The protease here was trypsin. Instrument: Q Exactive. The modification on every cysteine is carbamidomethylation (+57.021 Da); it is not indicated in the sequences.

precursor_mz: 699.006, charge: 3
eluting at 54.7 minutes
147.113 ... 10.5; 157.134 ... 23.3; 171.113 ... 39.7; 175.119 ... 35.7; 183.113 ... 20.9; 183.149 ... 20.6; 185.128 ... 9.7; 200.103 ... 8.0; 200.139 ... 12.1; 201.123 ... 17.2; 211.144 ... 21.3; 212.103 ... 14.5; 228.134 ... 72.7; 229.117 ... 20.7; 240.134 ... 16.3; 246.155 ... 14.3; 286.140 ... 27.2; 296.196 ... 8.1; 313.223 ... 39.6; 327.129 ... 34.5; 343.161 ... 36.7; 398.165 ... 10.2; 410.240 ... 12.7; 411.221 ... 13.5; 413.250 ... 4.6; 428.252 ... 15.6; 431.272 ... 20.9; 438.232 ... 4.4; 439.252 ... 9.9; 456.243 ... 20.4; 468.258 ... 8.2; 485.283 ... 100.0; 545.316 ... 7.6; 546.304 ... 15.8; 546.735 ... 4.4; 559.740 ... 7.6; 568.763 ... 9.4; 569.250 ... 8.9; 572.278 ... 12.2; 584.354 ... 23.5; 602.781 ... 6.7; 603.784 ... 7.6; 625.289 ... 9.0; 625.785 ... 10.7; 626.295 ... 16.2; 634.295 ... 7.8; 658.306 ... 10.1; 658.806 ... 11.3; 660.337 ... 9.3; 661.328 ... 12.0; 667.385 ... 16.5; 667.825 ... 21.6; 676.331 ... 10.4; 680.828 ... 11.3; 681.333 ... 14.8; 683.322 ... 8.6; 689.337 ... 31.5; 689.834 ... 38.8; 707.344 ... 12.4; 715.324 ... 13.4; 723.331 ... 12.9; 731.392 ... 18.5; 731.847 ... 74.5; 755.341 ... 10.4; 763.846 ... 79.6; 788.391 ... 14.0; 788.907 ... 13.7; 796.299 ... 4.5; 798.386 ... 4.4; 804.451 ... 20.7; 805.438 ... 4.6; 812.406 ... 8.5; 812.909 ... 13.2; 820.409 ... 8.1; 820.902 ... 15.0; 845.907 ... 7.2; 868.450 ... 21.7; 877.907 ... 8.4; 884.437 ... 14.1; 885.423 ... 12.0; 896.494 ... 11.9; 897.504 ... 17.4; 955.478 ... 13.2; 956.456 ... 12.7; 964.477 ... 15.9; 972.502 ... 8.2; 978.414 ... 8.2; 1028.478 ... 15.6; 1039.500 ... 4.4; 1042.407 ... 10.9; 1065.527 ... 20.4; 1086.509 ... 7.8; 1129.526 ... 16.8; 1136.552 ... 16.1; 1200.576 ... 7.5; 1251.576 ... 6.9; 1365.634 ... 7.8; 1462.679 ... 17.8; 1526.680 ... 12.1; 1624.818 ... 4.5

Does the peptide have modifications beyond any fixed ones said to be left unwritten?
Yes, oxidation on M14.

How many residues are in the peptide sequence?
19 amino acid residues.

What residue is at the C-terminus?
R, that is, arginine.

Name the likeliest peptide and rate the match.
LGGIDLPNDATCHM(+15.99)VPNVR (99%)

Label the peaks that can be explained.
y1 at 175.119 | y4 at 485.283 | y5 at 584.354 | y6 at 731.392 | y7 at 868.450 | y8 at 1028.478 | y9 at 1129.526 | y10 at 1200.576 | y11²⁺ at 658.306 | y12²⁺ at 715.324 | y13 at 1526.680 | y13²⁺ at 763.846 | y15²⁺ at 877.907 | b2 at 171.113 | b3 at 228.134 | b5 at 456.243 | y4-NH3 at 468.258 | y7-CH4SO at 804.451 | y8-CH4SO at 964.477 | y9-CH4SO at 1065.527 | y11-CH4SO²⁺ at 626.295 | y12-CH4SO at 1365.634 | y12-CH4SO²⁺ at 683.322 | y13-CH4SO at 1462.679 | y13-CH4SO²⁺ at 731.847 | y13-NH3²⁺ at 755.341 | y15-CH4SO²⁺ at 845.907 | b5-H2O at 438.232 | a3 at 200.139 | a5 at 428.252 | internal GID at 286.140 | internal PND at 327.129 | internal GGID at 343.161 | internal PNDA at 398.165 | internal VPNV at 410.240 | y11²⁺ isotope at 658.806

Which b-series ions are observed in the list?
b2, b3 and b5.

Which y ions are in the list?
y1, y4, y5, y6, y7, y8, y9, y10, y11, y12, y13 and y15.